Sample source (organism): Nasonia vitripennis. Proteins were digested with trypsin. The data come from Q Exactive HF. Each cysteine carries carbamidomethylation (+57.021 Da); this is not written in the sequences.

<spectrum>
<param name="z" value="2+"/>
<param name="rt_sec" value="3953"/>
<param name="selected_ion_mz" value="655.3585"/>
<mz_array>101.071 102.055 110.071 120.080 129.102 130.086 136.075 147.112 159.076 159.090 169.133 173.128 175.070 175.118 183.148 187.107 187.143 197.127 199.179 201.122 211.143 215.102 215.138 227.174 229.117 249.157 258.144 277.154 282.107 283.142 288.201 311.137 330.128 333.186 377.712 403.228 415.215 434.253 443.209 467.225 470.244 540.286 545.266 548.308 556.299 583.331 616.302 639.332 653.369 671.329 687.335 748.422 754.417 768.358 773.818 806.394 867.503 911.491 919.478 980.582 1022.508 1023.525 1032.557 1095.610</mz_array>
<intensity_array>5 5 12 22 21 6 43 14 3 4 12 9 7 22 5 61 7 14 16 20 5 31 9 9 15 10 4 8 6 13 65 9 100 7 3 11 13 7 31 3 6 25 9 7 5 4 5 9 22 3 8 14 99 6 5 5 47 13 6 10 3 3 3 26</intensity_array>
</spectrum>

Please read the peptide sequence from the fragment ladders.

The precursor ion (m/z 655.3585, charge 2+) has a neutral mass of 1308.702 Da.

Series: y; read from: C-terminus; start: water plus a proton (19.018):
y1 175.118: +156.100 = R
y2 288.201: +113.083 = L/I
y3 403.228: +115.027 = D
y4 540.286: +137.058 = H
y5 653.369: +113.083 = L/I
y6 754.417: +101.048 = T
y7 867.503: +113.086 = L/I
y8 980.582: +113.079 = L/I
y9 1095.610: +115.028 = D
Subtracting the last y ion from MH+: 214.10 = a gap, perhaps D + V

b ladder, read from the N-terminal end, beginning with a proton (1.007):
b2 215.102: +214.095 = a gap, perhaps D + V
b3 330.128: +115.026 = D
b4 443.209: +113.081 = L/I
b5 556.299: +113.090 = L/I
b 1022.508: +466.209 = a gap (residues unknown)
Spacing between the final b ion and MH+ minus water: 269.19 = a gap, perhaps L/I + R

Combined: [214.095]DLLTLHDLR. These steps give only the mass of each gap. Leu and Ile weigh the same, so both are written L.

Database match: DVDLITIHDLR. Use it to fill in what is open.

214.095 Da is DV, whose residues add up to 214.095.
Its calculated mass is 1308.704 Da, and the precursor gives 1308.702.

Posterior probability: 0.99
Assigned peaks:
| m/z | ion |
|---|---|
| 175.12 | y_1 |
| 288.20 | y_2 |
| 403.23 | y_3 |
| 540.29 | y_4 |
| 653.37 | y_5 |
| 754.42 | y_6 |
| 377.71 | y_6++ |
| 867.50 | y_7 |
| 434.25 | y_7++ |
| 980.58 | y_8 |
| 1095.61 | y_9 |
| 548.31 | y_9++ |
| 215.10 | b_2 |
| 330.13 | b_3 |
| 443.21 | b_4 |
| 556.30 | b_5 |
| 1022.51 | b_9 |
| 639.33 | b_6-H2O |
| 187.11 | a_2 |
| 415.22 | a_4 |
| 187.14 | IT-CO internal |
| 197.13 | IT-H2O internal |
| 199.18 | LI-CO internal |
| 201.12 | DL-CO internal |
| 215.14 | IT internal |
| 227.17 | LI internal |
| 229.12 | DL internal |
| 467.23 | TIHD internal |
| 110.07 | imm. H |